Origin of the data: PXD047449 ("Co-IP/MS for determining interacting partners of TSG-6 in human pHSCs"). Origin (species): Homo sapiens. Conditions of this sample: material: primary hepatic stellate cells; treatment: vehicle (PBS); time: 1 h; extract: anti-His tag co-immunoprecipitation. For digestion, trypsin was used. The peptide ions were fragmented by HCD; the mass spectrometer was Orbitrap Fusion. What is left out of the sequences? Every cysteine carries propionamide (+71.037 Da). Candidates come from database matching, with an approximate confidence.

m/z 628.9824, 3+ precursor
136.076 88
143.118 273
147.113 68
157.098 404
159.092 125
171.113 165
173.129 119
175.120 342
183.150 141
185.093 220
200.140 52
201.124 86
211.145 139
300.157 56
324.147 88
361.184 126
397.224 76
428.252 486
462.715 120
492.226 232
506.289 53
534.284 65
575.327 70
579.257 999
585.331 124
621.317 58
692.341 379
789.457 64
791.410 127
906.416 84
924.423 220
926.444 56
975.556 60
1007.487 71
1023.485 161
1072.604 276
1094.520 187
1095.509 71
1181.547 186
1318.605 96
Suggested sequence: VAPLWHSSSEVISMADR
Estimated probability: 0.99
Calculated monoisotopic mass: 1883.9200 Da | Mass error: +2.9 ppm | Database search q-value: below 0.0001 | From protein: Signal-induced proliferation-associated 1-like protein 1 (SIPA1L1, O43166) | Taxon: Homo sapiens | Precursor neutral mass: 1883.925 Da | Stretches of unproven order: V1-A2, P3-W5, S9-E10, A15-D16
Fragment matches:
143.118  a2
159.092  immonium W
171.113  b2
173.129  int. IS-28
175.120  y1
183.150  int. PL-28
201.124  int. IS
211.145  int. PL
324.147  int. WH
361.184  y3
397.224  int. PLW
492.226  y4
534.284  int. PLWH
579.257  y5
621.317  int. PLWHS
692.341  y6
1007.487  y9
1094.520  b10
1181.547  y11
1318.605  y12